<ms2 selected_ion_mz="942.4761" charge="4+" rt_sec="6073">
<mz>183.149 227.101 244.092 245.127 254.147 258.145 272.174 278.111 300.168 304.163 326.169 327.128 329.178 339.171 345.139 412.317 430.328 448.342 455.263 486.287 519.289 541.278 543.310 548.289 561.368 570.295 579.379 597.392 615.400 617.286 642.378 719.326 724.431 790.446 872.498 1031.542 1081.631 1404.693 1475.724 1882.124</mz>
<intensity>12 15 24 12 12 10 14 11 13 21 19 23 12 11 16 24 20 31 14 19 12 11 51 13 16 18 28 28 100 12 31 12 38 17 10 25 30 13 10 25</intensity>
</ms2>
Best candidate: DQTVSLSPSLFNPEDFKPLDPTQEPIFPPELLR
Match probability: 0.60
Peaks accounted for: 244.092 is b2, 327.128 is b3-H2O, 345.139 is b3, 724.431 is y6, 1081.631 is y9

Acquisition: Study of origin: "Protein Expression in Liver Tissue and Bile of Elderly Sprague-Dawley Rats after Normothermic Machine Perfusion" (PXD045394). Sampled organism(s): Rattus norvegicus. Recorded for this sample: strain: Sprague-Dawley; material: liver tissue. enzyme=trypsin. Analysis was carried out on impact II.